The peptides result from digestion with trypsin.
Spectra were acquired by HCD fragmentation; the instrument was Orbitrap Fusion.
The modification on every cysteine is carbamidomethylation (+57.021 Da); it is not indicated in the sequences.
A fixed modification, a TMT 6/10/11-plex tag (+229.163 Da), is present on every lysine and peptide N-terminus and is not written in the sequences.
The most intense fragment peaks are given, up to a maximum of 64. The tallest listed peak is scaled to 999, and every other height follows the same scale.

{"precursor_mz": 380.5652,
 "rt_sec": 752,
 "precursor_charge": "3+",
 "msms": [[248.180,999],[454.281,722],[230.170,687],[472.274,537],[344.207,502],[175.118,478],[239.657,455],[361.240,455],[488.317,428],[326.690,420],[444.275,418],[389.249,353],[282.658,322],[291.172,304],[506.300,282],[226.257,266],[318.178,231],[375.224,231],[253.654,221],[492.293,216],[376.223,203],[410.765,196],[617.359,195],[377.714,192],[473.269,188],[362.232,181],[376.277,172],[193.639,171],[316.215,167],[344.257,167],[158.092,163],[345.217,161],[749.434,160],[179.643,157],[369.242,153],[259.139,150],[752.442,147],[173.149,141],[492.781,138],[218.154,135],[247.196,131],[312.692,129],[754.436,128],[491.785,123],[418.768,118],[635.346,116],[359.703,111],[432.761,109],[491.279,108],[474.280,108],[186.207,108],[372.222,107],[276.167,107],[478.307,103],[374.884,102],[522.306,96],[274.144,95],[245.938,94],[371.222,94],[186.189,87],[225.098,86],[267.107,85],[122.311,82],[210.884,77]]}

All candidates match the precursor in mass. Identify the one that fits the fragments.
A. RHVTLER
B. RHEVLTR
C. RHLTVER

Choice B, RHEVLTR. A count of matched b and y ions gives 6 for A, 10 for B and 5 for C.

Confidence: 0.99
Peak annotations:
m/z 175.118: y_1
m/z 276.167: y_2
m/z 389.249: y_3
m/z 488.317: y_4
m/z 617.359: y_5
m/z 377.714: y_6 2+
m/z 193.639: b_1 2+
m/z 326.690: b_3 2+
m/z 376.223: b_4 2+
m/z 432.761: b_5 2+
m/z 158.092: y_1-NH3
m/z 259.139: y_2-NH3
m/z 372.222: y_3-NH3
m/z 506.300: b_2-NH3
m/z 253.654: b_2-NH3 2+
m/z 635.346: b_3-NH3
m/z 318.178: b_3-NH3 2+
m/z 474.280: b_6-H2O 2+
m/z 230.170: intact tag